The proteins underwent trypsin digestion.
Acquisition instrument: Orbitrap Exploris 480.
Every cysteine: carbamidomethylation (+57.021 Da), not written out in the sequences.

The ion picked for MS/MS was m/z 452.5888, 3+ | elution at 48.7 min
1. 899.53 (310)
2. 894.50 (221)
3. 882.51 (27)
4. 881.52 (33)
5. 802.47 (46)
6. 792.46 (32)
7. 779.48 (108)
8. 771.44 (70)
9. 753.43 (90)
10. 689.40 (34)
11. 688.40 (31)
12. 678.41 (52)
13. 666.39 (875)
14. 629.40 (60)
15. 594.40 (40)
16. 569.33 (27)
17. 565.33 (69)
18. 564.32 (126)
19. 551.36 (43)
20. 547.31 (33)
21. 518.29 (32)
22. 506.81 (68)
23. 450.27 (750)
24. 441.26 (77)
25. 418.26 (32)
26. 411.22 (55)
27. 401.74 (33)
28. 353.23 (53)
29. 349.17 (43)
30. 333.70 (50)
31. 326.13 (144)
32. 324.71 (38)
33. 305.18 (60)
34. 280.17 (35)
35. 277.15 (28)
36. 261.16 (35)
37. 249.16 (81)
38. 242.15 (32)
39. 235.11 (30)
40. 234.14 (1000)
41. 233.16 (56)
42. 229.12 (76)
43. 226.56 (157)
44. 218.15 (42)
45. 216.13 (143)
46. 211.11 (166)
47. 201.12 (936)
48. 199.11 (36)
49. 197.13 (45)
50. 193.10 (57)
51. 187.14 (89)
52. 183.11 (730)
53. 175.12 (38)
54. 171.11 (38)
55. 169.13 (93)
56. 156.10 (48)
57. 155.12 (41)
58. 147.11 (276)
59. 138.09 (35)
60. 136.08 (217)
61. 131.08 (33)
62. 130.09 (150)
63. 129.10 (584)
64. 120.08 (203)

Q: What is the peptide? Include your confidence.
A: EVDIPVRVVDSK - 0.99

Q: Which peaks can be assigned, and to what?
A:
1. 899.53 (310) y8
2. 894.50 (221) n/a
3. 882.51 (27) y8-NH3
4. 881.52 (33) y8-H2O
5. 802.47 (46) y7
6. 792.46 (32) n/a
7. 779.48 (108) n/a
8. 771.44 (70) n/a
9. 753.43 (90) n/a
10. 689.40 (34) n/a
11. 688.40 (31) n/a
12. 678.41 (52) n/a
13. 666.39 (875) int PVRVVD
14. 629.40 (60) n/a
15. 594.40 (40) n/a
16. 569.33 (27) n/a
17. 565.33 (69) n/a
18. 564.32 (126) y10²⁺
19. 551.36 (43) int PVRVV
20. 547.31 (33) y5
21. 518.29 (32) n/a
22. 506.81 (68) y9²⁺
23. 450.27 (750) y8²⁺
24. 441.26 (77) y8-H2O²⁺
25. 418.26 (32) n/a
26. 411.22 (55) n/a
27. 401.74 (33) y7²⁺
28. 353.23 (53) int PVR
29. 349.17 (43) y3
30. 333.70 (50) n/a
31. 326.13 (144) b3-H2O
32. 324.71 (38) n/a
33. 305.18 (60) n/a
34. 280.17 (35) n/a
35. 277.15 (28) n/a
36. 261.16 (35) n/a
37. 249.16 (81) n/a
38. 242.15 (32) n/a
39. 235.11 (30) n/a
40. 234.14 (1000) y2
41. 233.16 (56) n/a
42. 229.12 (76) b2
43. 226.56 (157) n/a
44. 218.15 (42) n/a
45. 216.13 (143) y2-H2O
46. 211.11 (166) b2-H2O
47. 201.12 (936) a2
48. 199.11 (36) n/a
49. 197.13 (45) int PV
50. 193.10 (57) n/a
51. 187.14 (89) n/a
52. 183.11 (730) n/a
53. 175.12 (38) n/a
54. 171.11 (38) n/a
55. 169.13 (93) int PV-CO
56. 156.10 (48) n/a
57. 155.12 (41) n/a
58. 147.11 (276) y1
59. 138.09 (35) n/a
60. 136.08 (217) n/a
61. 131.08 (33) n/a
62. 130.09 (150) y1-NH3
63. 129.10 (584) y1-H2O
64. 120.08 (203) n/a

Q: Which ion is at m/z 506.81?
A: Assignment for m/z 506.81: y9²⁺, i.e. the last 9 residues (IPVRVVDSK), charge 2+.